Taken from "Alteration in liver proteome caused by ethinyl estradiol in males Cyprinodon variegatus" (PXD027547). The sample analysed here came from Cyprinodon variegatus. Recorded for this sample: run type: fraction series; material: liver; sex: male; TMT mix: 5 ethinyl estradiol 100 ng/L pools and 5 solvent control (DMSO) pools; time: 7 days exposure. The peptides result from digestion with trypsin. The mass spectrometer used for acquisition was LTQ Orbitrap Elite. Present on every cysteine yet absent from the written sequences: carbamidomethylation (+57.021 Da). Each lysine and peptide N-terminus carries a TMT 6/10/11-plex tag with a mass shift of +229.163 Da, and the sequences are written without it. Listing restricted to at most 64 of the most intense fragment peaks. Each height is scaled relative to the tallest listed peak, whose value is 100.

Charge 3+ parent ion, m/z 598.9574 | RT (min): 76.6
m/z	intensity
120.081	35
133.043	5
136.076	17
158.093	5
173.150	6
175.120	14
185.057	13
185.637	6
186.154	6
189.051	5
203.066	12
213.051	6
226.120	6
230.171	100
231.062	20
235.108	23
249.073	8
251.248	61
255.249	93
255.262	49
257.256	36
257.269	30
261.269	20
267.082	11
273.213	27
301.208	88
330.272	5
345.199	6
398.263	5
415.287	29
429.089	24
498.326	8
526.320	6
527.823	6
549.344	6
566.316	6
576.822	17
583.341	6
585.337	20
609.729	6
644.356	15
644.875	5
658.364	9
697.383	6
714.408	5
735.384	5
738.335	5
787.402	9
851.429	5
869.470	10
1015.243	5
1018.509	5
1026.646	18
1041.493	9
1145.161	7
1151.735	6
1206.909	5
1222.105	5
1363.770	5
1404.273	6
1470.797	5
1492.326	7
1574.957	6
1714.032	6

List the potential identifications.
APQGNKDFDDDD
P(correct): 99%
Runners-up: none found

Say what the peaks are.
120.08 (Imm-F), 230.17 (intact tag), 231.06 (y2-18), 249.07 (y2), 273.21 (a1), 301.21 (b1), 398.26 (b2), 498.33 (a3), 526.32 (b3), 527.82 (b6^2+), 566.32 (b4-17), 576.82 (b7-17^2+), 583.34 (b4), 585.34 (b7^2+), 644.36 (int GNKD), 697.38 (b5), 735.38 (int KDFD), 869.47 (int PQGNKD)